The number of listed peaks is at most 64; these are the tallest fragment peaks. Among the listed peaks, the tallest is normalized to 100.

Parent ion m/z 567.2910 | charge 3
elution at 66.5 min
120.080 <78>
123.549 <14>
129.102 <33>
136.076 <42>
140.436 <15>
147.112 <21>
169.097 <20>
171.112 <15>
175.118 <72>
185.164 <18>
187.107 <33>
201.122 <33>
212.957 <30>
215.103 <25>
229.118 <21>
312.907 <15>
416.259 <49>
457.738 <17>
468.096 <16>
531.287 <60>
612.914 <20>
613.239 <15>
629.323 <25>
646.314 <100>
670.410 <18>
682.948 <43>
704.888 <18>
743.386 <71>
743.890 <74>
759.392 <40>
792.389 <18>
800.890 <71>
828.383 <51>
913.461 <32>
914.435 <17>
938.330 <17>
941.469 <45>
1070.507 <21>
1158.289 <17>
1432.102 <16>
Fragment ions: 175.118: y1 +R, 416.259: y3 +LQ, 531.287: y4 +D, 646.314: y5 +D, 759.392: y6 +L, 629.323: y10++, 743.386: y12++ +VE, 800.890: y13++ +D, 215.103: b2 +VD, 828.383: b7, 941.469: b8 +L, 792.389: y13-NH3++, 187.107: a2, 201.122: int. VE-CO, 229.118: int. VE, 743.890: y12++ isotope
Ranked matches: {"VDVERDNLLDDLQR": 0.99}
Modifications: none | Elemental formula: C70H118N22O27 | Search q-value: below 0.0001 | Measured neutral mass: 1698.851 Da | Stretches of unproven order: V3-E4, R5-N7, L12-Q13

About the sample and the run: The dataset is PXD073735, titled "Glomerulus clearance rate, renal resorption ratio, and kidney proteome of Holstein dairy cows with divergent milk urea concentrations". Sample origin: Bos taurus. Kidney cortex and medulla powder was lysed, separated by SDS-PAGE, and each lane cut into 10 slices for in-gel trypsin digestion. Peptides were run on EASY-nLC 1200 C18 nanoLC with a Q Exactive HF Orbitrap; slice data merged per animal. Experimental condition: strain: German Holstein; material: kidney cortex and medulla; medium: total mixed ration, 15% crude protein. Protein digestion was performed with trypsin. The instrument in this experiment was Q Exactive HF.